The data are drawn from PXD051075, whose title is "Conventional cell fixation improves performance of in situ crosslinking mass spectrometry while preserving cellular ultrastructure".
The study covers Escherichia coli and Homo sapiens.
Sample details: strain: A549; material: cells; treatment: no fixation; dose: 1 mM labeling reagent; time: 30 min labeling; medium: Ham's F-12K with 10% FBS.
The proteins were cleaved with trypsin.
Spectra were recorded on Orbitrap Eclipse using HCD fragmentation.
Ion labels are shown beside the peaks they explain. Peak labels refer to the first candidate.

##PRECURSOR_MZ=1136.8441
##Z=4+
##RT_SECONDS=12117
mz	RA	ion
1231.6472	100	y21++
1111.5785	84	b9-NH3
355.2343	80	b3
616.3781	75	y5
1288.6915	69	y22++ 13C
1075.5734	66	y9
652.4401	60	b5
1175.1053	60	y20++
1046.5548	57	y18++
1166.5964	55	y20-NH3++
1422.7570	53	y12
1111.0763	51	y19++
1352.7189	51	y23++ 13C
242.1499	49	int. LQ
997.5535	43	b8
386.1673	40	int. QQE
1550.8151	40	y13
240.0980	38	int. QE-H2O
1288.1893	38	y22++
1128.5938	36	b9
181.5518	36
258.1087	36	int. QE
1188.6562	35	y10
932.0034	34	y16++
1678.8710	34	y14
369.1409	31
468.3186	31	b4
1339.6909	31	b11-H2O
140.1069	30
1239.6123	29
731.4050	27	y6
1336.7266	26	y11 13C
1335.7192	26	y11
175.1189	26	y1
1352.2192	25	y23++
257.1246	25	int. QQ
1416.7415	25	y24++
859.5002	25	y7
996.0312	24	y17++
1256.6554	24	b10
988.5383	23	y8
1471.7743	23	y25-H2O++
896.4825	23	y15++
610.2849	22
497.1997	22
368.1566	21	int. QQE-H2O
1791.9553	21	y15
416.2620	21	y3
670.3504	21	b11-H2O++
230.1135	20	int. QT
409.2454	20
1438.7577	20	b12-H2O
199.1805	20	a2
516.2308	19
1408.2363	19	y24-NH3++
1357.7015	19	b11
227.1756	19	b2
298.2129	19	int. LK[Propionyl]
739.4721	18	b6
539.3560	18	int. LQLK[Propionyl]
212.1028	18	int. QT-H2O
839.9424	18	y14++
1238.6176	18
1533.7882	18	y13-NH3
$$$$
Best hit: LLQLK[Propionyl]SEEMQTVQQEQLLQETQALQQSFLSEKDSLLQR
Reliability: probable
Elemental formula: C196H327N53O68S | Theoretical neutral mass: 4543.3480 Da | Precursor mass error: -0.1 ppm | Explained intensity: 90% | Cleavages seen: 31 of 37 | Observed mass: 4543.347 Da